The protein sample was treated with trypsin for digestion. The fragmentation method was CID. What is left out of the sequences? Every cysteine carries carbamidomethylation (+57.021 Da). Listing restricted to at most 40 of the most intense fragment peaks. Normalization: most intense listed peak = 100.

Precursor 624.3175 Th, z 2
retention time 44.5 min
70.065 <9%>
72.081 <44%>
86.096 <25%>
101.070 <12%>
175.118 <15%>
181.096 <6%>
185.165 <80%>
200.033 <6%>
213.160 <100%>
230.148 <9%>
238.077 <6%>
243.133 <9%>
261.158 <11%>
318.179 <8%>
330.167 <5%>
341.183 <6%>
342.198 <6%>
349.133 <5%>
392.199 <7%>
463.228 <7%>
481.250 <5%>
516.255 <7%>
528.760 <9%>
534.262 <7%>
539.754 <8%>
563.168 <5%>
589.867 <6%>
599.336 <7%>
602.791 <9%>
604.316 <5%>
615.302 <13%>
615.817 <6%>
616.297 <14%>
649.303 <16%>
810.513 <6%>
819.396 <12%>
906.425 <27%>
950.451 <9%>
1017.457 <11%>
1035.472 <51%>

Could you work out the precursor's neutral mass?
1246.620 Da. Working: subtract the proton mass 1.00728 from the m/z, then multiply by 2.

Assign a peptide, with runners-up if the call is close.
#1 VLESGIDAAMNK	0.99

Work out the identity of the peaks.
y2 +NK	261.158
y3 +M	392.199
y4 +A	463.228
y5 +A	534.262
y6 +D	649.303
y8 +GI	819.396
y9 +S	906.425
y10 +E	1035.472
b2 +VL	213.160
b3 +E	342.198
b6 +SGI	599.336
y10-H2O	1017.457
a2	185.165
p-H2O^2	615.302
p-NH3^2	615.817
int LE	243.133
imm. V	72.081
imm. L/I	86.096